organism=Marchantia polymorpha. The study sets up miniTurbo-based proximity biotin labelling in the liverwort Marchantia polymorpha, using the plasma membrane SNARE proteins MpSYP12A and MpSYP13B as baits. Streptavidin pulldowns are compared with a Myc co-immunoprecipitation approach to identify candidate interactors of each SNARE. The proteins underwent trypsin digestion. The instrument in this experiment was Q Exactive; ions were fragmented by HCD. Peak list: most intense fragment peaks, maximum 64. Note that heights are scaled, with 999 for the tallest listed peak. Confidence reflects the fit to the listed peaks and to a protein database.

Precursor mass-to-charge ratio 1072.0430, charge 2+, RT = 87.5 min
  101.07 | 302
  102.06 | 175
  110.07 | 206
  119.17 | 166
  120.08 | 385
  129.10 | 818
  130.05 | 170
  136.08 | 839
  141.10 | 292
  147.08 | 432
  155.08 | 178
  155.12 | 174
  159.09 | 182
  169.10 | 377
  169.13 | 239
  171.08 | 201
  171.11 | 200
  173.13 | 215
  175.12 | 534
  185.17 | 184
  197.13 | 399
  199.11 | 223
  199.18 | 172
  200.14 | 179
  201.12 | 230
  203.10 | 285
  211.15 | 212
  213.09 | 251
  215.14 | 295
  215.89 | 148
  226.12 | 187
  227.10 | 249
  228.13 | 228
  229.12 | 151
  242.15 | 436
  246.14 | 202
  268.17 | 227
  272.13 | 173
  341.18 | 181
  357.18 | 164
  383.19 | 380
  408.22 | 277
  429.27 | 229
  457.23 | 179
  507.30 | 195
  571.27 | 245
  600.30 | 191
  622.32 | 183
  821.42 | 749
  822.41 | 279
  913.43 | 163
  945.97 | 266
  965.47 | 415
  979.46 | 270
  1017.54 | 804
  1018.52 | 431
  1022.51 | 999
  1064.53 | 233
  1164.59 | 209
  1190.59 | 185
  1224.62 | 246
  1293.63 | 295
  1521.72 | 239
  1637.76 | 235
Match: VPGPGVDIDEFPVPSGYELR
Confidence: confident
Not ruled out: nothing close
Mods: none; Monoisotopic mass: 2142.0633 Da; Precursor mass error: +3.8 ppm; Share of listed intensity explained: 39%; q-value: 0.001
Annotated peaks: 175.12 y1 | 821.42 y7 | 1017.54 y9 | 1164.59 y10 | 1293.63 y11 | 1022.51 y19²⁺ | 197.13 b2 | 408.22 b5 | 507.30 b6 | 622.32 b7 | 979.46 b10 | 965.47 y18-NH3²⁺ | 169.13 a2 | 272.13 internal GVD | 341.18 internal VPSG | 102.06 imm(E) | 120.08 imm(F) | 136.08 imm(Y)